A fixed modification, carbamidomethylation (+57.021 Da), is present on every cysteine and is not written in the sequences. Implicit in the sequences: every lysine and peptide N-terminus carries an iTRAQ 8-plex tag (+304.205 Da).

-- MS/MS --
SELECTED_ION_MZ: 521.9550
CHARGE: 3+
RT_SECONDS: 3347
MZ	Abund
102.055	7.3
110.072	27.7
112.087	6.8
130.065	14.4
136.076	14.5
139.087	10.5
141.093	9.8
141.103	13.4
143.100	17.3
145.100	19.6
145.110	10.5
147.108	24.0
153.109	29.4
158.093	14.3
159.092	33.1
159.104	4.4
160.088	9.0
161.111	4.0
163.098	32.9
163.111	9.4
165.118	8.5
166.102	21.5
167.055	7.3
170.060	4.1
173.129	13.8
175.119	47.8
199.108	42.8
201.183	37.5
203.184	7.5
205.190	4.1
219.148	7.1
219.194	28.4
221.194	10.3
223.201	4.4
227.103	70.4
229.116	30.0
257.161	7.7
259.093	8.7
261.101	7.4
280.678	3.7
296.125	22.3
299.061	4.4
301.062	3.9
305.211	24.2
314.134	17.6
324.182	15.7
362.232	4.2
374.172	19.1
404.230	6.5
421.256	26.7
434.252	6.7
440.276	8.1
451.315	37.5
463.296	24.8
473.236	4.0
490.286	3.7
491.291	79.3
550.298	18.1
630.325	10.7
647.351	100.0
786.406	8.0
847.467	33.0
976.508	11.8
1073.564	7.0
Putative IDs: {"WPQ(+0.98)SLPEFVR": "95%"}
PTMs: deamidation on Q3; Chemical formula: C67[13C]7H110N17[15N]O19; Calculated monoisotopic mass: 1562.8400 Da; Share of listed intensity explained: 46%; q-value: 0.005; Neutral mass: 1562.843 Da; Residues the ladder does not order: S4-L5, F8-V9
Peaks accounted for: 102.055 immonium E, 112.087 immonium R-NH3, 158.093 y1-NH3+, 159.092 immonium W, 175.119 y1+, 257.161 y2-NH3+, 296.125 int(PQ(+0.98)S-H2O), 305.211 cleaved tag, 314.134 int(PQ(+0.98)S), 324.182 y5++, 374.172 int(PEF), 404.230 y3-NH3+, 421.256 y3+, 463.296 a1+, 473.236 int(PEFV), 491.291 b1+, 550.298 y4+, 630.325 y5-NH3+, 647.351 y5+, 786.406 b4-H2O+, 847.467 y7+, 976.508 y8+, 1073.564 y9+

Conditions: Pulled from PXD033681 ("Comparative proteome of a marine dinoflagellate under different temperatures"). Organism: Prorocentrum donghaiense. Digestion: trypsin. Run on Q Exactive, fragmented with HCD.